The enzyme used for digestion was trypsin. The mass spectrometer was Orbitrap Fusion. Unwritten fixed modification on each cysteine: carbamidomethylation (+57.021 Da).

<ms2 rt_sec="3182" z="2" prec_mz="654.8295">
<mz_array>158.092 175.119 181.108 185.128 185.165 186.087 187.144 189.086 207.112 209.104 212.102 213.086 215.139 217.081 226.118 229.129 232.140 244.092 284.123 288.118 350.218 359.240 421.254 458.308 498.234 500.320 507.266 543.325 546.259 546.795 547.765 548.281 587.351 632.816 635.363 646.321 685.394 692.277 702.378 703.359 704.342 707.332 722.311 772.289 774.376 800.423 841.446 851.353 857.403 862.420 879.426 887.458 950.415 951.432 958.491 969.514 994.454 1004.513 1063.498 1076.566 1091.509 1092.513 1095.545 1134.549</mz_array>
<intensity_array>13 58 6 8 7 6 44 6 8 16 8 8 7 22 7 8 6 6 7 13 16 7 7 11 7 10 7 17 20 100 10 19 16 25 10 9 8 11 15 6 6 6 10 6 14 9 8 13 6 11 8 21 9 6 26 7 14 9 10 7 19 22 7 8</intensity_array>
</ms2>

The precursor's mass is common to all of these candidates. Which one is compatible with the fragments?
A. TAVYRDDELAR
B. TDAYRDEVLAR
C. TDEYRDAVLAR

B
Series b and y, matched ions: 5 for A, 13 for B and 9 for C.

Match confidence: 0.99
Ions assigned: [(158.092, "y1-NH3+"), (175.119, "y1+"), (185.128, "int(LA)"), (189.086, "a2+"), (217.081, "b2+"), (229.129, "y2-NH3+"), (288.118, "b3+"), (359.240, "y3+"), (458.308, "y4+"), (546.795, "y9++"), (587.351, "y5+"), (646.321, "parent-NH3++"), (702.378, "y6+"), (722.311, "b6+"), (841.446, "y7-NH3+"), (851.353, "b7+"), (950.415, "b8+"), (1004.513, "y8-NH3+"), (1063.498, "b9+"), (1134.549, "b10+")]
Further peaks fit a co-eluting peptide: TIPDEDKFQGR/2 at m/z 653.32, with b2+ 215.139, y2+ 232.140, y4+ 507.266, y5+ 635.363, y7+ 879.426, y8+ 994.454, y9+ 1091.509